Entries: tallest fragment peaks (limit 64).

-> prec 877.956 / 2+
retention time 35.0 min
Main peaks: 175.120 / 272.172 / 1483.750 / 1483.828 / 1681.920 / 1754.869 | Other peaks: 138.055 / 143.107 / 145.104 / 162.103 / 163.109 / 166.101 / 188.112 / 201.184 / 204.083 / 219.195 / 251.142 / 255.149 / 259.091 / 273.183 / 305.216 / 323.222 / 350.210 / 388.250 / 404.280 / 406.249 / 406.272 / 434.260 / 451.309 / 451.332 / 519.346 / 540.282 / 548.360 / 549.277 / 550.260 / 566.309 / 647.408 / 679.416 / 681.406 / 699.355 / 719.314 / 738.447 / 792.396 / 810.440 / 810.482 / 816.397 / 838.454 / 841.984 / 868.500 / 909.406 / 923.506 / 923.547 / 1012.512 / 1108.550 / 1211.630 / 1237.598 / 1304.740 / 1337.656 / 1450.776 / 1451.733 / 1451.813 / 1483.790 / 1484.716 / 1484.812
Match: [+304.2054]-TIQYLIGSGMDPR - very high
Mods: an iTRAQ 8-plex tag on the N-terminus | Formula: C70[13C]7H127N20[15N]O23S | Theoretical neutral mass: 1753.9340 Da | Intensity explained: 35% | Bond coverage: 7 of 12 | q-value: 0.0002 | Precursor neutral mass: 1753.897 Da
Fragment assignments:
mz,ion
175.120,y1
255.149,y2-NH3
272.172,y2
305.216,tag ion
519.346,b2
647.408,b3
719.314,y7
810.482,b4
923.547,b5
1108.550,y10
1483.790,b11
1484.812,b11 M+1

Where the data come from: Species of origin: Arachis hypogaea. Recorded for this sample: run type: fraction series; material: shell; extract: high-pH reversed-phase peptide fraction; itraq channels: mixed treatment conditions. The protease used was trypsin. Spectra from TripleTOF 5600.